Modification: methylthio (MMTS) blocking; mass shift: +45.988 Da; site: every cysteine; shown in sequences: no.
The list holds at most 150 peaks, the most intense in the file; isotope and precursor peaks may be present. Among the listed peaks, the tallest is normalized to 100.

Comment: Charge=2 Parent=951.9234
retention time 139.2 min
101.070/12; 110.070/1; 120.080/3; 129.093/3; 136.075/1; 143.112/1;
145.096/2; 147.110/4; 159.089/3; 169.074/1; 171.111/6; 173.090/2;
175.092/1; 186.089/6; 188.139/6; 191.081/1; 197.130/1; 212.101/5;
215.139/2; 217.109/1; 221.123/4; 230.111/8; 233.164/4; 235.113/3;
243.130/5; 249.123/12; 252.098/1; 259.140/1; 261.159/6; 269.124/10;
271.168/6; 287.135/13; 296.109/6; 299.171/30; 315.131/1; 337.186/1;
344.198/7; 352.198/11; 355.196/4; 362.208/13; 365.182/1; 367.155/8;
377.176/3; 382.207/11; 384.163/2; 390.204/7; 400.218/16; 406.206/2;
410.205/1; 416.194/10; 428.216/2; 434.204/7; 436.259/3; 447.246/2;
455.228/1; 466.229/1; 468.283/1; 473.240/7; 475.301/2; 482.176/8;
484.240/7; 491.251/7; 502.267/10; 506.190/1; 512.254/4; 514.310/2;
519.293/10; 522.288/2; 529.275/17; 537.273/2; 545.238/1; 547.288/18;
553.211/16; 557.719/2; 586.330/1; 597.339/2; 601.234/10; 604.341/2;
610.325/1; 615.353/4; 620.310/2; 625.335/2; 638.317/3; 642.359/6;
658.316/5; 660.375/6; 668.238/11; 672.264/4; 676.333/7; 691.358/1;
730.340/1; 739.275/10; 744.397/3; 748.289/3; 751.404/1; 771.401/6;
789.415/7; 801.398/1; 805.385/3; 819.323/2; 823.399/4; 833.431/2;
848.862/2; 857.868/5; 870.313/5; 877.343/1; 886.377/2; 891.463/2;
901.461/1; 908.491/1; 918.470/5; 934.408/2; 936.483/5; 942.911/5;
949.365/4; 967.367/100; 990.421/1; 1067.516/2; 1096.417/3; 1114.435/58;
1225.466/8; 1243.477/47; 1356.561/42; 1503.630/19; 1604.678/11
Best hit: IGQTFLEFPMADADACK - 0.99
Elemental formula: C83H127N19O26S3 | Calculated mass: 1901.8362 Da | Error: -2.1 ppm | Share of listed intensity explained: 74% | Cleavages seen: 13 of 16 | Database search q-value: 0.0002 | Protein match: ML domain-containing protein (HPBE_LOCUS19317, A0A183GB67) | Residues: 86-102 | Protein's organism: Heligmosomoides polygyrus | Observed mass: 1901.832 Da | Residues whose order the peaks leave open: I1-G2, D14-A15, C16-K17
Matched peaks:
101.07: imm Q
120.08: imm F
171.11: b2
186.09: internal GQ
212.10: internal QT-H2O
230.11: internal QT
233.16: internal FL-CO
249.12: internal TF
261.16: internal FL
269.12: internal GQT-H2O
287.14: internal GQT
296.11: y2
299.17: b3
344.20: internal TFL-H2O
362.21: internal TFL
382.21: b4-H2O
390.20: internal FLE
400.22: b4
434.20: internal GQTF
482.18: y4
491.25: internal TFLE
519.29: a5
529.28: b5-H2O
537.27: internal FLEF
547.29: b5
553.21: y5
557.72: y10^2
642.36: b6-H2O
660.38: b6
668.24: y6
739.28: y7
771.40: b7-H2O
789.42: b7
857.87: y15-H2O^2
870.31: y8
886.38: y16-H2O^2
908.49: a8
918.47: b8-H2O
936.48: b8
942.91: precursor-H2O^2
949.37: y9-H2O
967.37: y9
1096.42: y10-H2O
1114.44: y10
1225.47: y11-H2O
1243.48: y11
1356.56: y12
1503.63: y13
1604.68: y14

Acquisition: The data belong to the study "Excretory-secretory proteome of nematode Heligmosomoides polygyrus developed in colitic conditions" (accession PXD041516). The sample derives from Heligmosomoides polygyrus bakeri. Proteolytic enzyme: trypsin. Instrument for these spectra: LTQ Orbitrap Elite.